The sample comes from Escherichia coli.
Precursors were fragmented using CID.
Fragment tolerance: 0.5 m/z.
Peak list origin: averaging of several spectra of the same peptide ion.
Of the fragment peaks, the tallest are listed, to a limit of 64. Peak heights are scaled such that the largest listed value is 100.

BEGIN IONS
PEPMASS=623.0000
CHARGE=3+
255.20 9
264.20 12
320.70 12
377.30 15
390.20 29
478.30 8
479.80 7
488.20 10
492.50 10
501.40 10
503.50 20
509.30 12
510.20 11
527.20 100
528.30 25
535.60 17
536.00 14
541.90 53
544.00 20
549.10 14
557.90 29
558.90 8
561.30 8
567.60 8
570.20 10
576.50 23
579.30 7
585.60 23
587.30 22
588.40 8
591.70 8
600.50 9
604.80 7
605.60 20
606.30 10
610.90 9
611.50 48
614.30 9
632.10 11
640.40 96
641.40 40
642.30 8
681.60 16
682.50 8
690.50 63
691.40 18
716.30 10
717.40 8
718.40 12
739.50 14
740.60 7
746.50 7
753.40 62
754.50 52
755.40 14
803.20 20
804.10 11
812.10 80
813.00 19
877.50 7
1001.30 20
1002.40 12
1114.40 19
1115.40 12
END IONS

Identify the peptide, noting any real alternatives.
LMDKVENGNIILHTNR
Confidence in the match: 99%

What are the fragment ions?
264.20 y4 2+ | 320.70 y5 2+ | 377.30 y6 2+ | 390.20 y3 | 488.20 b4 | 501.40 b9 2+ | 527.20 y4 | 528.30 y4 iso1 | 541.90 y14 3+ | 557.90 b10 2+ | 576.50 y10 2+ | 585.60 y15 3+ | 587.30 b5 | 588.40 b5 iso1 | 614.30 b11 2+ | 640.40 y5 | 641.40 y5 iso1 | 690.50 y12 2+ | 716.30 b6 | 739.50 b13 2+ | 753.40 y6 | 812.10 y14 2+ | 877.50 y15 2+

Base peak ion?
m/z 527.20 corresponds to y4, i.e. the last 4 residues (HTNR), charge 1+.